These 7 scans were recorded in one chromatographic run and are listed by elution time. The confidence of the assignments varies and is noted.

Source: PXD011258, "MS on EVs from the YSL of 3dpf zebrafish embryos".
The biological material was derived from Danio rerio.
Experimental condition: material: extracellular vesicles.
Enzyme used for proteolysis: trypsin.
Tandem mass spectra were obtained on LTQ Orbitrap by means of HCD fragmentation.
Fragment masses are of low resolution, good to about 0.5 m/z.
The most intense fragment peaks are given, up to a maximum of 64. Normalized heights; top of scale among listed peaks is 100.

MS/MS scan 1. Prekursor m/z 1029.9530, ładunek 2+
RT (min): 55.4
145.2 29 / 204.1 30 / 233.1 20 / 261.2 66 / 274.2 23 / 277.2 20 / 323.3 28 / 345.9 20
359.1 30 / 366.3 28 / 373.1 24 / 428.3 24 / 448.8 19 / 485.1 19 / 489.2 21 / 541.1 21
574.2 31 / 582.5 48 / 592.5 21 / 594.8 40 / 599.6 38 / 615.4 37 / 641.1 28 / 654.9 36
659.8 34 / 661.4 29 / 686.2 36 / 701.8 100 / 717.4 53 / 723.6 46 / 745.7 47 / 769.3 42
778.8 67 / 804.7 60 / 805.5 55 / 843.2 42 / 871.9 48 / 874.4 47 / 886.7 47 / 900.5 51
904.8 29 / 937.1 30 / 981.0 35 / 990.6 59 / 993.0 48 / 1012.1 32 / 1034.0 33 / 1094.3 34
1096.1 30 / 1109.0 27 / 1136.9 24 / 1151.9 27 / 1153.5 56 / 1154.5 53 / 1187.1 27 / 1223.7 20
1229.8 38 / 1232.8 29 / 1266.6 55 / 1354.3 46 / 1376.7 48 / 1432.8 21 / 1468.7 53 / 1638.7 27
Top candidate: MTSTGLDSLSC(+57.02)TNSDEVNK [0.90]
Explained peaks:
233.1,b2
261.2,y2
489.2,y4
1153.5,y10
1266.6,y11
1468.7,y13
1638.7,y15

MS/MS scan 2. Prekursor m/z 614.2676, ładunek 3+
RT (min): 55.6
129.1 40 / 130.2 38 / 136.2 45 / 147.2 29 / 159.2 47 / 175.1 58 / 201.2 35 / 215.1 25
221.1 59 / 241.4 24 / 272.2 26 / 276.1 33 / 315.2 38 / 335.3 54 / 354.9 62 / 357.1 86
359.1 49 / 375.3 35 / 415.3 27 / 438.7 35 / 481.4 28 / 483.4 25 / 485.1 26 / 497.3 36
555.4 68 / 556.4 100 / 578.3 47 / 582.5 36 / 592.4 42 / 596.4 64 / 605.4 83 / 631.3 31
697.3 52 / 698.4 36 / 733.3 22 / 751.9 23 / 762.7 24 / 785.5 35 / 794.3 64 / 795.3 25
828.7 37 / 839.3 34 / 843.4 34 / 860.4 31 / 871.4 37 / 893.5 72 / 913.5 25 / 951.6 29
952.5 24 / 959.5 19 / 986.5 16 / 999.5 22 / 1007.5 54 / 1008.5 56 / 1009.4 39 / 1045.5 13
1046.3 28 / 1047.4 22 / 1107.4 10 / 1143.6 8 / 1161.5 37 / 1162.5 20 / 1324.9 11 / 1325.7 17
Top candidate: VGDSSAYDWYEAGHQR [0.99]
Explained peaks:
129.1,a2
136.2,Imm-Y
159.2,Imm-W
175.1,y1
272.2,b3
359.1,b4
497.3,y4
697.3,y6
785.5,y13++
860.4,y7
871.4,y15++
1046.3,y8
1047.4,y8 iso1
1143.6,y9-H2O
1161.5,y9
1162.5,y9 iso1

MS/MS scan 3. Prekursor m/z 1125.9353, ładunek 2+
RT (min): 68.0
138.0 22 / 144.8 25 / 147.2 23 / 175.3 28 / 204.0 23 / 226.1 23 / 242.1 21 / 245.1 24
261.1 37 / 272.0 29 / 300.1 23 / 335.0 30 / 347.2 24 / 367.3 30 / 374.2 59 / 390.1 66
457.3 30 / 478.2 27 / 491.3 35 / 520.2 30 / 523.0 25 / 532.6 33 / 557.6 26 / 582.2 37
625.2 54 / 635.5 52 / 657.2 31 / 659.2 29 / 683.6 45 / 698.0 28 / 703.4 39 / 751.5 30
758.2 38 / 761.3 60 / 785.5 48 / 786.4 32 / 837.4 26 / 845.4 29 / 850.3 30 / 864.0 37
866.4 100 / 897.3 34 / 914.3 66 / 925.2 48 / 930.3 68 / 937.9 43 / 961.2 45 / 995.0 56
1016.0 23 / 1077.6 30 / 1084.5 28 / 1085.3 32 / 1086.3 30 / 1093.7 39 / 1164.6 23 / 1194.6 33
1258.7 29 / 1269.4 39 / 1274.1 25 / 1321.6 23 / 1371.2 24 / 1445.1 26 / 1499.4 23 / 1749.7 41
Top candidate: M(+15.99)IEISNEC(+57.02)MNVC(+57.02)EM(+15.99)GMDR [0.40]; alternatively MIEISNEC(+57.02)M(+15.99)NVC(+57.02)EM(+15.99)GMDR [0.40]; alternatively anything else [0.20]
Explained peaks for the leading candidate:
175.3,y1
261.1,b2
272.0,y2-H2O
390.1,b3
478.2,y4
625.2,y5
914.3,y7
1258.7,y10

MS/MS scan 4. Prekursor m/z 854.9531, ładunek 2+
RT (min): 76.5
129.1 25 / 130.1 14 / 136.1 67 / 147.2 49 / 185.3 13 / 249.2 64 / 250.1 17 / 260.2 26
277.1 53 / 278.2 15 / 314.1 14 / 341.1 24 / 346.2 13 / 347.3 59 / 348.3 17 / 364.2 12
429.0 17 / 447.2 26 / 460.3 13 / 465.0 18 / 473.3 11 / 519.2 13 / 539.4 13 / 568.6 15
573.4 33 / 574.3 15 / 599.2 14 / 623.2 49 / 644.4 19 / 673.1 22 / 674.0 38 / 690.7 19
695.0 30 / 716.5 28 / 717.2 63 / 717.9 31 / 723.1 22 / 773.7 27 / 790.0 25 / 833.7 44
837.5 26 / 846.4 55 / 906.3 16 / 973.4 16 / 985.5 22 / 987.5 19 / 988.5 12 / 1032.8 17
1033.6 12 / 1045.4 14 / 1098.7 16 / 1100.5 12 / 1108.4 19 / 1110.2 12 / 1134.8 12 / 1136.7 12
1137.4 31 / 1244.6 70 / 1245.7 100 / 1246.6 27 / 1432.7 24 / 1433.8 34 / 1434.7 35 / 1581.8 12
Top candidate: YLSTPDKDTDLLSLK [0.99]
Explained peaks:
129.1,y1-H2O
147.2,y1
249.2,a2
260.2,y2
277.1,b2
346.2,b3-H2O
347.3,y3
364.2,b3
447.2,b4-H2O
460.3,y4
573.4,y5
574.3,y5 iso1
623.2,y11++
717.2,y13++
773.7,y14++
846.4,precursor-H2O++
1136.7,b10
1244.6,y11
1432.7,y13 or b13-NH3

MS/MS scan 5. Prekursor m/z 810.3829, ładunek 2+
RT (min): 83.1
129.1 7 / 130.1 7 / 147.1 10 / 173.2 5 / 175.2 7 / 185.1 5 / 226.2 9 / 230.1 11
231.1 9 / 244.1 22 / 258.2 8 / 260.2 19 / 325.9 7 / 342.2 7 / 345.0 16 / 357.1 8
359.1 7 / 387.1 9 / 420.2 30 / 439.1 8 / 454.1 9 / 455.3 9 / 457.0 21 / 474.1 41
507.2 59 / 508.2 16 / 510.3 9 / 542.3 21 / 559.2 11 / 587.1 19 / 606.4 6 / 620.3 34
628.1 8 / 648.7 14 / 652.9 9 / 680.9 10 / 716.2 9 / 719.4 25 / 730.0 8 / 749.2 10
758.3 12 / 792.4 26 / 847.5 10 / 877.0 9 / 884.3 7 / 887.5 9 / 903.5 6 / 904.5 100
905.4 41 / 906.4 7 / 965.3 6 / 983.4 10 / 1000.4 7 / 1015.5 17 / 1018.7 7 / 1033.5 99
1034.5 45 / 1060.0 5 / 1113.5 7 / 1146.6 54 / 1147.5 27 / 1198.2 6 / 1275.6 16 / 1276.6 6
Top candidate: DDNELEGQVISC(+57.02)LK [0.99]
Explained peaks:
129.1,y1-H2O
130.1,y1-NH3
147.1,y1
231.1,b2
260.2,y2
345.0,b3
420.2,y3
457.0,b4-NH3
474.1,b4
507.2,y4
508.2,y4 iso1
559.2,a5
587.1,b5
620.3,y5
716.2,b6
719.4,y6
847.5,y7
884.3,b8-NH3
887.5,y8-NH3
904.5,y8
905.4,y8 iso1
983.4,b9-NH3
1000.4,b9
1015.5,y9-H2O
1033.5,y9
1034.5,y9 iso1
1113.5,b10
1146.6,y10
1147.5,y10 iso1
1275.6,y11
1276.6,y11 iso1

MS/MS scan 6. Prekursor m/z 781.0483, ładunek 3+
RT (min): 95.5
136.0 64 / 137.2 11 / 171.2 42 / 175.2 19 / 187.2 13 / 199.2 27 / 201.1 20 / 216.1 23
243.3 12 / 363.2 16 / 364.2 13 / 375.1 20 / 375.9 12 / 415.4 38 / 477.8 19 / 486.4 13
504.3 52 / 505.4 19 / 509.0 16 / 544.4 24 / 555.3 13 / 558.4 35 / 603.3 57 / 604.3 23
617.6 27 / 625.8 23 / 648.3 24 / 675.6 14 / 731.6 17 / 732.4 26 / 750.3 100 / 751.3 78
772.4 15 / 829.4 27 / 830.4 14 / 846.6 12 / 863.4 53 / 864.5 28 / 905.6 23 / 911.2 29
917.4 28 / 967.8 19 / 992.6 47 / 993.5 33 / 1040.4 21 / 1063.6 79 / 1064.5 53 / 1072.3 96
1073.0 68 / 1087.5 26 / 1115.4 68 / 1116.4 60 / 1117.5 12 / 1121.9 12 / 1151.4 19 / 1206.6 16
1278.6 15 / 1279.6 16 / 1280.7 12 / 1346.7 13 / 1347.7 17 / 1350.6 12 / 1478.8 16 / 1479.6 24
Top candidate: VVSEDREDNAYAELFVETVR [0.99]
Explained peaks:
136.0,Imm-Y
171.2,a2
175.2,y1
199.2,b2
375.1,y3
415.4,b4
504.3,y4
505.4,y4 iso1
558.4,b10++
603.3,y5
604.3,y5 iso1
675.6,b12++
732.4,y6-H2O
750.3,y6
846.6,y7-NH3
863.4,y7
864.5,y7 iso1
992.6,y8
993.5,y8 iso1
1063.6,y9
1064.5,y9 iso1
1072.3,y18++
1115.4,b10
1116.4,b10 iso1
1121.9,y19++
1278.6,b11
1478.8,b13

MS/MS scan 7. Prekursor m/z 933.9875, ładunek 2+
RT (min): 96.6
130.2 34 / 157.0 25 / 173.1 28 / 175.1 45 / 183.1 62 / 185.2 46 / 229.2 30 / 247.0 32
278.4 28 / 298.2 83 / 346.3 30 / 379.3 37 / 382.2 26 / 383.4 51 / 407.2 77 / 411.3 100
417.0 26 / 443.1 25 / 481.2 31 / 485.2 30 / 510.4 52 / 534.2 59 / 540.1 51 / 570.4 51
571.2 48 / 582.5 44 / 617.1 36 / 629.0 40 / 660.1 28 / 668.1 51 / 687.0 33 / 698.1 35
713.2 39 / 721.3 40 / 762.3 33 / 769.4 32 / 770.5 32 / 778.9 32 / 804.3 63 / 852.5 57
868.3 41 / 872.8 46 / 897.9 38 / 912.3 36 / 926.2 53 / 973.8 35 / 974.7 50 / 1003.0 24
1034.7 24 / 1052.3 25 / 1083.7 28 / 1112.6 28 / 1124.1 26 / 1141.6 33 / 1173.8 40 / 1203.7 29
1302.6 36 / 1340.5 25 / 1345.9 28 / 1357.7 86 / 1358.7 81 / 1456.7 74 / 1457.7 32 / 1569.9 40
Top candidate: SPILVSEC(+57.02)IVAQYPYK [0.99]
Explained peaks:
157.0,a2
185.2,b2
298.2,b3
407.2,y3
411.3,b4
510.4,b5
570.4,y4
769.4,y6
868.3,y7
1141.6,y9
1357.7,y11
1358.7,y11 iso1
1456.7,y12
1457.7,y12 iso1
1569.9,y13